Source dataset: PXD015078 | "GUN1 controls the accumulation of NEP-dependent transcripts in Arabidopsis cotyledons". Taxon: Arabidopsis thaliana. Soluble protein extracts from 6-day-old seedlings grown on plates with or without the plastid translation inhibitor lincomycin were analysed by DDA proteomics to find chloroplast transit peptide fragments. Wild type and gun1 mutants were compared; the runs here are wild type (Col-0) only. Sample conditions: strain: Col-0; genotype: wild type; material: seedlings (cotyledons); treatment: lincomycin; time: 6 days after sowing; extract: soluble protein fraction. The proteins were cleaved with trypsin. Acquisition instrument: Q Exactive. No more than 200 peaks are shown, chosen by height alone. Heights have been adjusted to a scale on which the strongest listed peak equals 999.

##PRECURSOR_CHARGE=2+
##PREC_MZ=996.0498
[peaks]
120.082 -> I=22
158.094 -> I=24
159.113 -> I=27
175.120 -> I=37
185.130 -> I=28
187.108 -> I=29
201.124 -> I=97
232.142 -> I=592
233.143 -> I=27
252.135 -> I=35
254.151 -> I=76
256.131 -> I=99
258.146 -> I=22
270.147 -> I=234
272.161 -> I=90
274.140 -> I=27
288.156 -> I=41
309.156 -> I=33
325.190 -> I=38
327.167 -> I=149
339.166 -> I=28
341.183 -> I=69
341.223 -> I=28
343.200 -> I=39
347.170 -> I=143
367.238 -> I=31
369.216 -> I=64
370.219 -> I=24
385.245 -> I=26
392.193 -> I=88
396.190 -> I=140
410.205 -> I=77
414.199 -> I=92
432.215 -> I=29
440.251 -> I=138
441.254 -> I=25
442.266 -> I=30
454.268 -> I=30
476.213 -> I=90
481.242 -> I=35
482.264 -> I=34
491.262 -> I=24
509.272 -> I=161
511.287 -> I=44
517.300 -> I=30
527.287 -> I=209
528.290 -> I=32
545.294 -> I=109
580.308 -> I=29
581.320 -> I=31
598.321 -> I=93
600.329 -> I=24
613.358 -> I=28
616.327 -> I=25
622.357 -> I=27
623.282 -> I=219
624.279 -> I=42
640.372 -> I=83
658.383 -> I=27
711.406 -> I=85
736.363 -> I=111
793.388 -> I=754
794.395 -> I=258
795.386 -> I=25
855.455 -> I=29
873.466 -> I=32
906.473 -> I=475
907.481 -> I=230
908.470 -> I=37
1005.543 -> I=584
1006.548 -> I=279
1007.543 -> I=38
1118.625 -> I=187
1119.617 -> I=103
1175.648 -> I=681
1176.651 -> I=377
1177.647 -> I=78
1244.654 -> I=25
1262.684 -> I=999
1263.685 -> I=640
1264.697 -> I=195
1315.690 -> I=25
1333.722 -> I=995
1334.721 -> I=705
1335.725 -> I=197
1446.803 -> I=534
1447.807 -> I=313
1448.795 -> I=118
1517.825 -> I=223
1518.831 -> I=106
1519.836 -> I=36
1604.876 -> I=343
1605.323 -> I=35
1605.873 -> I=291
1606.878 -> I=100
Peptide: LSSVSALASGIVLGLFEDGR (high, 99%)
Monoisotopic mass: 1990.0735 Da; Error: +5.8 ppm; Backbone bonds with an ion: 18 of 19; Precursor neutral mass: 1990.085 Da; Order taken from the database: L1-S2
Peak assignments: 120.082 (F immonium) | 158.094 (y1-NH3) | 159.113 (internal SV-CO) | 175.120 (y1) | 185.130 (internal AL) | 187.108 (internal SV) | 201.124 (b2) | 232.142 (y2) | 233.143 (y2+i) | 254.151 (internal SAL-H2O) | 256.131 (internal SSV-H2O) | 258.146 (internal VSA) | 270.147 (b3-H2O) | 272.161 (internal SAL) | 274.140 (internal SSV) | 288.156 (b3) | 343.200 (internal SALA) | 347.170 (y3) | 369.216 (b4-H2O) | 370.219 (b4-H2O+i) | 476.213 (y4) | 517.300 (a6) | 527.287 (b6-H2O) | 528.290 (b6-H2O+i) | 545.294 (b6) | 623.282 (y5) | 640.372 (b7-H2O) | 658.383 (b7) | 711.406 (b8-H2O) | 736.363 (y6) | 793.388 (y7) | 794.395 (y7+i) | 855.455 (b10-H2O) | 873.466 (b10) | 906.473 (y8) | 907.481 (y8+i) | 1005.543 (y9) | 1006.548 (y9+i) | 1007.543 (y9+2i) | 1118.625 (y10) | 1175.648 (y11) | 1176.651 (y11+i) | 1177.647 (y11+2i) | 1262.684 (y12) | 1263.685 (y12+i) | 1264.697 (y12+2i) | 1333.722 (y13) | 1334.721 (y13+i) | 1335.725 (y13+2i) | 1446.803 (y14) | 1447.807 (y14+i) | 1517.825 (y15) | 1518.831 (y15+i) | 1519.836 (y15+2i) | 1604.876 (y16) | 1605.873 (y16+i) | 1606.878 (y16+2i)